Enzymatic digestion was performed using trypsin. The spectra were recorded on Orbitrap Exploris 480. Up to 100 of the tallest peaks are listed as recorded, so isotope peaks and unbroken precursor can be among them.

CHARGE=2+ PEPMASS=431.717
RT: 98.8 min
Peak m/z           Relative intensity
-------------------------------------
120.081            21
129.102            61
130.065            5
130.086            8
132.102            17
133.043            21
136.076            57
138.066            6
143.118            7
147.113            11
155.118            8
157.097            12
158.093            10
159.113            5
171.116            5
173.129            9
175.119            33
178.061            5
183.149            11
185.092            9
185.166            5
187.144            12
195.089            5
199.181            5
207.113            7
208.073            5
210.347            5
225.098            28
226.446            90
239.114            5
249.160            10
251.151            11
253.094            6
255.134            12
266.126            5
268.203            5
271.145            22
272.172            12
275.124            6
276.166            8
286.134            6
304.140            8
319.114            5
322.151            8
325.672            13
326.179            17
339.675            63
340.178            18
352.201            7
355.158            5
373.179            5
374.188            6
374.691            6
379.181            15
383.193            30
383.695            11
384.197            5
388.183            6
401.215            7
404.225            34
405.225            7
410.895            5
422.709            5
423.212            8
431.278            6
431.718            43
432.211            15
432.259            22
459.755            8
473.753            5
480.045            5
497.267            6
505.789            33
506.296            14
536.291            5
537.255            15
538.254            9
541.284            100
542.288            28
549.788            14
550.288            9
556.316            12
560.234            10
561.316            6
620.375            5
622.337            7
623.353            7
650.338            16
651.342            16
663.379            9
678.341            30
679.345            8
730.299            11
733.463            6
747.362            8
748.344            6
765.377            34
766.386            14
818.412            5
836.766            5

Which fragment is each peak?
y1 +R: 175.12
y2 +T: 276.17
y3 +Q: 404.23
y4 +H: 541.28
y4++: 271.15
y5 +H: 678.34
y5++: 339.68
y6 +S: 765.38
y6++: 383.19
b2 +PS: 185.09
b3 +H: 322.15
y1-NH3: 158.09
y6-H2O: 747.36
y6-NH3: 748.34
y6-H2O++: 374.19
b3-H2O: 304.14
a2: 157.10
precursor-H2O++: 422.71
precursor++: 431.72
y5++ 13C: 340.18
y6++ 13C: 383.70
y6++ 13C2: 384.20
y3 13C: 405.23
y4 13C: 542.29
y5 13C: 679.35
y6 13C: 766.39

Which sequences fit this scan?
PSHHQTR, very high

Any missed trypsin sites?
None were missed.